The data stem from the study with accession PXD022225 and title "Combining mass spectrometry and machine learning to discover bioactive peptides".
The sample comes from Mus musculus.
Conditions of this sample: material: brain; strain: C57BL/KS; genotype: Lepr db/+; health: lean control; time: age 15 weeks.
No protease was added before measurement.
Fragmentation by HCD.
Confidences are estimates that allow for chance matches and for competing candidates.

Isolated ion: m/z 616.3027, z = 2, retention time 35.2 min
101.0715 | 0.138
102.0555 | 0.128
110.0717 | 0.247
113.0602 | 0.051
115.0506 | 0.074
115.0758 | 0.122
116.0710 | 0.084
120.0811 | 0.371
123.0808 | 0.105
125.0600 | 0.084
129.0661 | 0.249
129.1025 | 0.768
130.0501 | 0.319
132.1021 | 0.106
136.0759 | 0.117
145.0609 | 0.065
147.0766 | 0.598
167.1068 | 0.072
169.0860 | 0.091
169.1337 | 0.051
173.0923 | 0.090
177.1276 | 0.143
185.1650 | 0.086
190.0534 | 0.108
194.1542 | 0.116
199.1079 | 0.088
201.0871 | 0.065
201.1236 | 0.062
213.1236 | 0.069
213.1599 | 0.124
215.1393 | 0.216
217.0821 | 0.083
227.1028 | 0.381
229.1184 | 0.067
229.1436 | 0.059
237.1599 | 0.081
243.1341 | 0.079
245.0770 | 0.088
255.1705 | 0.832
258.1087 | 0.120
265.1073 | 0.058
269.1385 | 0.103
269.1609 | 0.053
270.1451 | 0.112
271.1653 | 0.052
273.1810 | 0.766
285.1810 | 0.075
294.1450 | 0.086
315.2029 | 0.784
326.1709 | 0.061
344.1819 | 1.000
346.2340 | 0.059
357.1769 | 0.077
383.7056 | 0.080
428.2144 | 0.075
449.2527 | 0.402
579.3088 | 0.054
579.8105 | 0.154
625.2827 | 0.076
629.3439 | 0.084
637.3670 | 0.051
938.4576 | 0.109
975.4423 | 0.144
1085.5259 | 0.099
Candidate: GAKPPSVEDGFQ, confident
Elemental formula: C54H82N14O19
Theoretical neutral mass: 1230.5881 Da
Mass error: +2.3 ppm
Intensity explained: 21%
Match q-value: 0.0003
Protein: Neuronal vesicle trafficking-associated protein 2 (Nsg2, P47759)
Measured neutral mass: 1230.591 Da
Residues whose order the peaks leave open: G1-A2, P4-V7, D9-G10
Peak labels:
| m/z | ion |
|---|---|
| 101.0715 | a2 |
| 102.0555 | imm E |
| 120.0811 | imm F |
| 129.0661 | b2 |
| 130.0501 | y1-NH3 |
| 147.0766 | y1 |
| 294.1450 | y2 |
| 383.7056 | b8^2+ |
| 637.3670 | b7 |
| 938.4576 | b10 |
| 975.4423 | y9 |
| 1085.5259 | b11 |